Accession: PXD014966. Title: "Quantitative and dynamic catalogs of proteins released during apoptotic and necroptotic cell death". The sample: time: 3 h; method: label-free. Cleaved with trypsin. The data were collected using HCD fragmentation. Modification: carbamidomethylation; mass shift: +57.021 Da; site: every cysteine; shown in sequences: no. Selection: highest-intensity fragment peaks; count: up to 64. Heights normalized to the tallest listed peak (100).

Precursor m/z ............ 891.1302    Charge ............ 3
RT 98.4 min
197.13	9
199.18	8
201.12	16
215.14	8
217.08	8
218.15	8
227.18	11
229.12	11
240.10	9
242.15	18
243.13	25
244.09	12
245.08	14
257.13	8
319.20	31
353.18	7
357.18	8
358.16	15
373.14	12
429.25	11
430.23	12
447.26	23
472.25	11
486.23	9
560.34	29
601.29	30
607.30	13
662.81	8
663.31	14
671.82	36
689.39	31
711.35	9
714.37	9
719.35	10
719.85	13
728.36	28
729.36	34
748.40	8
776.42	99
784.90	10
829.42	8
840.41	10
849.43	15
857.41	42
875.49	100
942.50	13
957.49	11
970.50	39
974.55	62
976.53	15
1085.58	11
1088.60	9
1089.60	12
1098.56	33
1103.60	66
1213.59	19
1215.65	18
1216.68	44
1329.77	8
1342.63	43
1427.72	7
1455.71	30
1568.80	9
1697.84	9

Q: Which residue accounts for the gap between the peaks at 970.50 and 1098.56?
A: It works out to 128.06, which fits glutamine (Q) (residue mass 128.06).

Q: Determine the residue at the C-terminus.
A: That is lysine (K).

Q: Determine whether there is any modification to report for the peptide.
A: Negative.

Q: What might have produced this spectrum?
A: SRDLEQQLQDELLEVVSELQTAK - 99%

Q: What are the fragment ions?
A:
m/z 218.15: y2
m/z 319.20: y3
m/z 447.26: y4
m/z 560.34: y5
m/z 689.39: y6
m/z 776.42: y7
m/z 875.49: y8
m/z 974.55: y9
m/z 1103.60: y10
m/z 1216.68: y11
m/z 1329.77: y12
m/z 472.25: b4
m/z 601.29: b5
m/z 729.36: b6
m/z 857.41: b7
m/z 970.50: b8
m/z 1098.56: b9
m/z 1213.59: b10
m/z 607.30: b10++
m/z 1342.63: b11
m/z 671.82: b11++
m/z 1455.71: b12
m/z 728.36: b12++
m/z 1568.80: b13
m/z 784.90: b13++
m/z 1697.84: b14
m/z 849.43: b14++
m/z 201.12: y2-NH3
m/z 430.23: y4-NH3
m/z 1085.58: y10-H2O
m/z 711.35: b6-H2O
m/z 662.81: b11-H2O++
m/z 663.31: b11-NH3++
m/z 719.35: b12-H2O++
m/z 719.85: b12-NH3++
m/z 829.42: a7
m/z 942.50: a8
m/z 1427.72: a12
m/z 199.18: internal-LL-CO
m/z 215.14: internal-LE-CO
m/z 217.08: internal-SE
m/z 227.18: internal-LL
m/z 229.12: internal-DL
m/z 242.15: internal-QL
m/z 243.13: internal-LE
m/z 244.09: internal-QD
m/z 245.08: internal-DE
m/z 257.13: internal-QQ
m/z 357.18: internal-LQD
m/z 358.16: internal-DLE
m/z 373.14: internal-QDE

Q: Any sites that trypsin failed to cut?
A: Missed cleavages: 1; C-terminal to R2.

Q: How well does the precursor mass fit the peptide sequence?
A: By calculation the m/z is 891.1310, which means an error of -0.9 ppm.

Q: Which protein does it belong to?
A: Rho GTPase-activating protein 4 (ARHGAP4, P98171), residues 146 to 168.

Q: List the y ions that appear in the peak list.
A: y2, y3, y4, y5, y6, y7, y8, y9, y10, y11 and y12.